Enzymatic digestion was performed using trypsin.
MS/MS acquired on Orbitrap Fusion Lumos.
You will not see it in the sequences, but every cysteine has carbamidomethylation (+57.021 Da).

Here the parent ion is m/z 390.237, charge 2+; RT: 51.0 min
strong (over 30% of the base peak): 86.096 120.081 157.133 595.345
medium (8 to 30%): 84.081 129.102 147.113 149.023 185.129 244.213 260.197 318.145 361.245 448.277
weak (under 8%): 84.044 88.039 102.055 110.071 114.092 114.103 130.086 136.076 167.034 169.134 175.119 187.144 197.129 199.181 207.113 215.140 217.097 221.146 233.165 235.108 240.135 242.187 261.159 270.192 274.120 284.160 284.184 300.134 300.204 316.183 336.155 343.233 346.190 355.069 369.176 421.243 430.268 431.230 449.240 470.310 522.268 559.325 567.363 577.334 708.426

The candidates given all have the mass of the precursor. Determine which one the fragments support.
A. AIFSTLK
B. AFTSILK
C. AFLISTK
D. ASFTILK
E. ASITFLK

Option: A; peptide: AIFSTLK. Tally of matched b and y ions: 7 for A, 3 for B, 3 for C, 3 for D and 3 for E.

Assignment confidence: 99%
Marked peaks:
84.08	immonium K-17
86.10	immonium L/I
120.08	immonium F
129.10	y1-18
130.09	y1-17
147.11	y1
157.13	a2
185.13	b2
187.14	TL-28 internal
197.13	TL-18 internal
207.11	FS-28 internal
215.14	TL internal
217.10	FS-18 internal
233.17	IF-28 internal
235.11	FS internal
242.19	y2-18
260.20	y2
261.16	IF internal
318.15	FST-18 internal
336.16	FST internal
343.23	y3-18
361.25	y3
430.27	y4-18
448.28	y4
449.24	IFST internal
577.33	y5-18
595.35	y5
708.43	y6